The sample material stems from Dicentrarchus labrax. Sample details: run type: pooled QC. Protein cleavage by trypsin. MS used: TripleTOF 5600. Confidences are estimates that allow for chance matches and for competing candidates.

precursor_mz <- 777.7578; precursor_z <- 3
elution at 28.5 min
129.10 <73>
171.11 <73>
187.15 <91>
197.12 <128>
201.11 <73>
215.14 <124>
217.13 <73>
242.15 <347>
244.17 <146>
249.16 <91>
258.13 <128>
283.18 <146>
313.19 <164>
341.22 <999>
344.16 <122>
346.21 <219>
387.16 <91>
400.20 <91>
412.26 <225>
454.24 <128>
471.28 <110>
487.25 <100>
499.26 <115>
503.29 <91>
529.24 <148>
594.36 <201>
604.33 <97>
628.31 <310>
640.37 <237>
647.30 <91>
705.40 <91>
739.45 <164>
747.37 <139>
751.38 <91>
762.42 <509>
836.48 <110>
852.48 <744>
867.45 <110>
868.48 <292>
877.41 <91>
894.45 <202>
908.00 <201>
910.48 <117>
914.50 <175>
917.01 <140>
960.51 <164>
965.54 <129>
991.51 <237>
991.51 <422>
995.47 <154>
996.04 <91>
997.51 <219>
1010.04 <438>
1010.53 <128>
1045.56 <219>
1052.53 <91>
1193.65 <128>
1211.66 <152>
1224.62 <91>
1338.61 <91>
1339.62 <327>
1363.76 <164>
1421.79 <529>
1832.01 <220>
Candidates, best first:
1. AAVAWEPGKPLTIEEVEVAPPK [99%]
Intensity explained: 53%
Cleavages seen: 13 of 21
Neutral mass: 2330.252 Da
Stretches of unproven order: A1-V3, P7-K9, P10-L11, T12-I13, E17-V18, P21-K22
Fragment annotation: 244.17 is y2 | 341.22 is y3 | 412.26 is y4 | 640.37 is y6 | 739.45 is y7 | 868.48 is y8 | 997.51 is y9 | 1211.66 is y11 | 1421.79 is y13 | 852.48 is y16^2+ | 917.01 is y17^2+ | 1010.04 is y18^2+ | 1045.56 is y19^2+ | 242.15 is b3 | 313.19 is b4 | 499.26 is b5 | 628.31 is b6 | 910.48 is b9 | 960.51 is b18^2+ | 996.04 is b19^2+ | 1193.65 is y11-H2O | 908.00 is y17-H2O^2+ | 215.14 is int LT | 283.18 is int PGK